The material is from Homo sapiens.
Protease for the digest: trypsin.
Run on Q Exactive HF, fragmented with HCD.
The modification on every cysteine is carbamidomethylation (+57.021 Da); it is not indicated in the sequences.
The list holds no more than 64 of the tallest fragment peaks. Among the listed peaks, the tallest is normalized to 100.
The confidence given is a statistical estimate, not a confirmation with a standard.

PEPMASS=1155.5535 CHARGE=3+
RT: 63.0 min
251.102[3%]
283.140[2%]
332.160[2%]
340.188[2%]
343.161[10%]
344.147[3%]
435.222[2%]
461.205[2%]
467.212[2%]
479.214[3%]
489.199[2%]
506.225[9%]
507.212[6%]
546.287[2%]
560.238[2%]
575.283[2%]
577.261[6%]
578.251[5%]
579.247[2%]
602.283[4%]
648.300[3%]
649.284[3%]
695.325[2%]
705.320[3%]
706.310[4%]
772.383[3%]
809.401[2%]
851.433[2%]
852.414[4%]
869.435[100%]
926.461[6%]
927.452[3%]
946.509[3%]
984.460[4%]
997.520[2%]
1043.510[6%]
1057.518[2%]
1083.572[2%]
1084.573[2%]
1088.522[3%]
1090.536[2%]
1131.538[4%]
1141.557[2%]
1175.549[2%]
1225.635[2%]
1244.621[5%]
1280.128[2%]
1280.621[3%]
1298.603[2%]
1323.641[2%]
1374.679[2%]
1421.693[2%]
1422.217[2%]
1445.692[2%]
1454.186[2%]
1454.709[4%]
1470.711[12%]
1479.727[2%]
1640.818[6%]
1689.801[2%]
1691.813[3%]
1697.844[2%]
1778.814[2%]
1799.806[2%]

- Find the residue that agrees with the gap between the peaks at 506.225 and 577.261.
  gap=71.036; residue=alanine (A); residue mass=71.037

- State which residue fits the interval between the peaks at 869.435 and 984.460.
  Taking the difference yields 115.025, in agreement with aspartate (D), residue mass 115.027.

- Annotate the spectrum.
  546.287 (y4); 772.383 (y6); 869.435 (y7); 435.222 (y7(2+)); 984.460 (y8); 1131.538 (y9); 1244.621 (y10); 1470.711 (y12); 1640.818 (y14); 1280.621 (y22(2+)); 343.161 (b3); 506.225 (b4); 577.261 (b5); 648.300 (b6); 705.320 (b7); 851.433 (y7-18); 852.414 (y7-17); 1141.557 (y20-18(2+)); 489.199 (b4-17); 560.238 (b5-17); 332.160 (int PYA); 340.188 (int LPE); 575.283 (int PYADK); 602.283 (int PEIFD); 695.325 (int PPEELE)

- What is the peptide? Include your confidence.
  {"[+42.0106]-SVNYAAGLSPYADKGKCGLPEIFDPPEELER": "90%"}